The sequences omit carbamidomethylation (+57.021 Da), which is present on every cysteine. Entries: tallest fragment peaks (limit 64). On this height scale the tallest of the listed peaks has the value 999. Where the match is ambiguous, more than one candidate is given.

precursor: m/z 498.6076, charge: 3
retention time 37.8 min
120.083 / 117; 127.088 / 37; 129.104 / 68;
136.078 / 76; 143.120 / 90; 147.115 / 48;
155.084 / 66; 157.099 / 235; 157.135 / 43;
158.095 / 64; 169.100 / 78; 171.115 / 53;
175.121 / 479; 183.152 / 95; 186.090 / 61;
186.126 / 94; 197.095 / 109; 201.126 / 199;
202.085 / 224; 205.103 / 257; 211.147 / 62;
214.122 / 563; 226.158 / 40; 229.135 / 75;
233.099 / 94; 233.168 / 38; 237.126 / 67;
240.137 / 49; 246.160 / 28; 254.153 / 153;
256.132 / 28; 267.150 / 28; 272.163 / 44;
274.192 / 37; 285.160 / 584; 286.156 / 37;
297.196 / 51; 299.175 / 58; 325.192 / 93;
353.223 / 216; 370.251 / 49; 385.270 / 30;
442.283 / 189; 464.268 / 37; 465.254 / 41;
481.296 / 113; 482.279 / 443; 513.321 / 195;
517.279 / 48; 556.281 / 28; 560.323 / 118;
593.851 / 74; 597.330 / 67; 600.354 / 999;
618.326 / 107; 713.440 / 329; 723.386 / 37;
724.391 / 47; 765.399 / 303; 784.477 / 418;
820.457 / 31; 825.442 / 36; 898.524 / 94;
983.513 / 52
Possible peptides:
* SNVPLYSDEKLTK 90%
Modifications: none | Molecular formula: C66H108N16O23 | Calculated mass: 1492.7773 Da | Precursor error: +15.8 ppm | Intensity explained: 6% | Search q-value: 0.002 | Residues whose order the peaks leave open: S1-N2, P4-L5, S7-T12
Annotation: 147.115: y1 +K; 820.457: y7; 983.513: y8 +Y; 597.330: y10^2+ +PL; 202.085: b2 +SN; 129.104: y1-H2O; 136.078: imm. Y

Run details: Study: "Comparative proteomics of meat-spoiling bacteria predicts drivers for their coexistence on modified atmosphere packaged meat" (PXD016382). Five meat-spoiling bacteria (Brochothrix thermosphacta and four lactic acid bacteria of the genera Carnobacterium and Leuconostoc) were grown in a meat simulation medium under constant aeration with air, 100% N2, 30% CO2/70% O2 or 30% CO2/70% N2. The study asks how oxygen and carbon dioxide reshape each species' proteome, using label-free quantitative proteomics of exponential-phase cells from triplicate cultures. Conditions of this sample: material: bacterial cells; medium: meat simulation medium; time: exponential growth phase. Protease used: trypsin. MS/MS on Q Exactive HF-X, fragmentation by HCD.